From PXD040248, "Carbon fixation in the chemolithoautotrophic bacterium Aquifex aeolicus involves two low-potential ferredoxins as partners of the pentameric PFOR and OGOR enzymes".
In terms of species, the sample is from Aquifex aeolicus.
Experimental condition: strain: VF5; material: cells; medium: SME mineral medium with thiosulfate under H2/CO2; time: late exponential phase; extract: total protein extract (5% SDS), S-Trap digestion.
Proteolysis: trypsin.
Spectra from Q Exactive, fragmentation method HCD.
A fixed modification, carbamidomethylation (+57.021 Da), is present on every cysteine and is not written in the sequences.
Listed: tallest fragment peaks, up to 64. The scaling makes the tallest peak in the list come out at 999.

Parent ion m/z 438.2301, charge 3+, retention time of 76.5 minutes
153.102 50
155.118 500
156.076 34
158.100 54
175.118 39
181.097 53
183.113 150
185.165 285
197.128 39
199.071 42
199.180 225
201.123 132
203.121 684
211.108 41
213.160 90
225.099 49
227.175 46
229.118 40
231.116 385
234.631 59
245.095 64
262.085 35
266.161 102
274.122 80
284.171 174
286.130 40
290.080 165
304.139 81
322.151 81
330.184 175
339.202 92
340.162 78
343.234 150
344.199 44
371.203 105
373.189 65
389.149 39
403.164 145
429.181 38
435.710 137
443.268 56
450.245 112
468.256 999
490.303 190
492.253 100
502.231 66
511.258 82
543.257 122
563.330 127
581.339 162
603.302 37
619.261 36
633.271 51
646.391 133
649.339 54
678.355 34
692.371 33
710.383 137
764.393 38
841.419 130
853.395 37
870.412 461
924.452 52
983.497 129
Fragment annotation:
ion	m/z
y2 +HK	284.171
y3 +S	371.203
y4 +P	468.256
y4 2+	234.631
y5 +I	581.339
y6 +E	710.383
y7 +C	870.412
y7 2+	435.710
y8 +I	983.497
y8 2+	492.253
b2 +VM	231.116
b3 +V	330.184
b4 +I	443.268
b5 +C	603.302
y2-H2O	266.161
y4-H2O	450.245
y5-H2O	563.330
y6-H2O	692.371
a2	203.121
internal VI-CO	185.165
internal VI	213.160
internal SH	225.099
internal CE-CO	262.085
internal IC	274.122
internal CE	290.080
internal PSH-H2O	304.139
internal PSH	322.151
internal MVI	344.199
internal VIC	373.189
internal ICE	403.164
internal VICE	502.231
Top candidate: VMVICEIPSHK
Estimated probability: 99%
PTMs: only the fixed ones; Chemical formula: C57H97N15O16S2; Mass error: +0.4 ppm; Share of listed intensity explained: 65%; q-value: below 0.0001; Measured neutral mass: 1311.668 Da